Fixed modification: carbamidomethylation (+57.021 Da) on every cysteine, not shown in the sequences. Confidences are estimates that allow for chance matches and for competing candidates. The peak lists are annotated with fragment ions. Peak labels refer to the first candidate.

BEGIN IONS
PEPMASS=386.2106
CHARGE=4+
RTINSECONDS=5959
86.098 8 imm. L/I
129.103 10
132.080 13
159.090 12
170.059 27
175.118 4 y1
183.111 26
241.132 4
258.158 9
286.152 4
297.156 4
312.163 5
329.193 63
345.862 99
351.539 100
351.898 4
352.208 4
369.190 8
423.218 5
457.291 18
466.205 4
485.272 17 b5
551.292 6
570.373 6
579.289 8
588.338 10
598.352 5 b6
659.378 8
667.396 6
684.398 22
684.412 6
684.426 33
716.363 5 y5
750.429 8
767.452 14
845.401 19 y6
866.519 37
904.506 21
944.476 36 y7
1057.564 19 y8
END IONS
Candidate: TKSPALVECPQRR
Reliability: fairly high, 90%
PTMs: only the fixed ones
Elemental formula: C64H112N22O20S
Calculated monoisotopic mass: 1540.8144 Da
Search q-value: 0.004
Protein match: Small ribosomal subunit protein uS12 (rpsL, P0A0X4)
Protein positions: 19-31
Organism: Helicobacter pylori

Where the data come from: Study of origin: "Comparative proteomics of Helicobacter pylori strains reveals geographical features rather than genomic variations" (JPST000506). Conditions of this sample: organism: Helicobacter pylori. Protease: trypsin.